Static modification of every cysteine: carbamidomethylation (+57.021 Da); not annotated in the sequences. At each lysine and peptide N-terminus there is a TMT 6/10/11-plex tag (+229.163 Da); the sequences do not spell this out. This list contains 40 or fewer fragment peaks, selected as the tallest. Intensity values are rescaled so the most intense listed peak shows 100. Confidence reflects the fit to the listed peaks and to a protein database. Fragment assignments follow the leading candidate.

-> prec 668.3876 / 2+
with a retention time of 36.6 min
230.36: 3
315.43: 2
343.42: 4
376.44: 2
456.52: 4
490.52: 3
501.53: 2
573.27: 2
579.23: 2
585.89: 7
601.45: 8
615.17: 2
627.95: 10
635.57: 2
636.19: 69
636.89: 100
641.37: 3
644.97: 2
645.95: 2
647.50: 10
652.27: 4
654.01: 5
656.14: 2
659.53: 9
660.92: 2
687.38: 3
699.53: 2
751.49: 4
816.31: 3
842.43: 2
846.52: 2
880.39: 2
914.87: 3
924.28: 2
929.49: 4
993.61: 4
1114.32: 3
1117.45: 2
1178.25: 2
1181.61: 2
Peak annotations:
- 376.44: y1 +K
- 490.52: y2 +N
- 751.49: y4 +NM(ox)
- 993.61: y6 +LE
- 343.42: b1 +L
- 456.52: b2 +L
- 699.53: b4 +EN
- 846.52: b5 +M(ox)
- 315.43: a1
- 659.53: precursor-H2O 2+
Rank 1: LLENM(ox)NK, confident
Modifications: oxidation on M5 | Molecular formula: C52[13C]8H104N12[15N]2O17S | Monoisotopic mass: 1334.7634 Da | Precursor error: -2.0 ppm | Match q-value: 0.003 | From protein: Biogenesis of lysosome-related organelles complex 1 subunit 2 (BLOC1S2, Q6QNY1) | Position in protein: 65-71 | Taxon: Homo sapiens

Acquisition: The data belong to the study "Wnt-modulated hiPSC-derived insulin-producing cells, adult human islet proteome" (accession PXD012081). Organism(s): Homo sapiens. Recorded for this sample: run type: fraction series; material: hiPSC-derived pancreatic endocrine cells and adult pancreatic islets (mixed in TMT pool); extract: basic pH reversed-phase peptide fraction. Digestion enzyme: trypsin. For these measurements the instrument was Orbitrap Fusion and fragmentation was done by CID. Low-resolution MS/MS; allow 0.5 m/z on fragment masses.